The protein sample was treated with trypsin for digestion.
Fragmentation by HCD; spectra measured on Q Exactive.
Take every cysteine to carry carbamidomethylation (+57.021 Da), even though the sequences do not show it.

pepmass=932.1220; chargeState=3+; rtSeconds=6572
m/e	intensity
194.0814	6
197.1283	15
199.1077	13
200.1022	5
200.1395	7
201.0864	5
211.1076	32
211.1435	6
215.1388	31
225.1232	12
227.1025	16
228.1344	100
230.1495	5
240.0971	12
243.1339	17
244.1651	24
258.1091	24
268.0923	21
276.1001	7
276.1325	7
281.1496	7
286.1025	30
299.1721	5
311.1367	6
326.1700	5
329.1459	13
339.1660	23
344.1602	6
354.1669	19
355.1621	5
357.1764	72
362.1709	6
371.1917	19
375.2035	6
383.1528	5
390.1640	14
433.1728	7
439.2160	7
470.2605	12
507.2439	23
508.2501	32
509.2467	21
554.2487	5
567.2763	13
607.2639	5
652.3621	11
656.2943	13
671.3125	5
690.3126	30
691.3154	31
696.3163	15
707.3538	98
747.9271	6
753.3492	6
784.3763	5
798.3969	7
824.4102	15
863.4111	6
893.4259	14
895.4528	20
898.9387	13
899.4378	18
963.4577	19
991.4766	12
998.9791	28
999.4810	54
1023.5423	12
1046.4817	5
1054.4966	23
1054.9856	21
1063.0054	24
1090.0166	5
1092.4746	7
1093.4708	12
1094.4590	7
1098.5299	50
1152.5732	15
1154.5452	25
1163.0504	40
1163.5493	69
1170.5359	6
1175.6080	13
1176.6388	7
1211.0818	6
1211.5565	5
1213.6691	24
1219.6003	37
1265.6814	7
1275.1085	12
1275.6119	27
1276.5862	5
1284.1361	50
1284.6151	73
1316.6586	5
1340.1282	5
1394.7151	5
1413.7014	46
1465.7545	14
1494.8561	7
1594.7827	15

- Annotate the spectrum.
  439.2160 (y3+ +YEK), 567.2763 (y4+ +Q), 696.3163 (y5+ +E), 824.4102 (y6+ +K), 895.4528 (y7+ +A), 1023.5423 (y8+ +K), 1152.5732 (y9+ +E), 1265.6814 (y10+ +L), 1394.7151 (y11+ +E), 1465.7545 (y12+ +A), 1594.7827 (y13+ +E), 863.4111 (y14++ +M), 898.9387 (y15++ +A), 963.4577 (y16++ +E), 998.9791 (y17++ +A), 1063.0054 (y18++ +Q), 1098.5299 (y19++ +A), 1163.0504 (y20++ +E), 1219.6003 (y21++ +L), 228.1344 (b2+ +VQ), 357.1764 (b3+ +E), 470.2605 (b4+ +L), 798.3969 (b7+ +EAQ), 1054.4966 (y18-NH3++), 1090.0166 (y19-NH3++), 1154.5452 (y20-NH3++), 1211.0818 (y21-NH3++), 1275.1085 (y22-H2O++), 1275.6119 (y22-NH3++), 211.1076 (b2-NH3+), 339.1660 (b3-H2O+), 200.1395 (a2+), 200.1022 (internal-AQ), 201.0864 (internal-EA), 215.1388 (internal-EL-CO), 225.1232 (internal-EL-H2O), 240.0971 (internal-QE-H2O), 243.1339 (internal-EL), 258.1091 (internal-QE), 311.1367 (internal-EAQ-H2O), 329.1459 (internal-EAQ), 371.1917 (internal-QEL), 899.4378 (y15++ isotope), 999.4810 (y17++ isotope), 1163.5493 (y20++ isotope)

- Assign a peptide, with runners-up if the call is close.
  VQELEAQAEAMEAELEKAKEQYEK (99%)

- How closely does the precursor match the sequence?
  The m/z calculates to 932.1199, so the error is +2.3 ppm.

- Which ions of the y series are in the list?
  y3, y4, y5, y6, y7, y8, y9, y10, y11, y12, y13, y14, y15, y16, y17, y18, y19, y20 and y21.

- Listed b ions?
  b2, b3, b4 and b7.

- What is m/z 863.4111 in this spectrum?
  m/z 863.4111 is assigned as y14++, that is, the last 14 residues (MEAELEKAKEQYEK), charge 2+.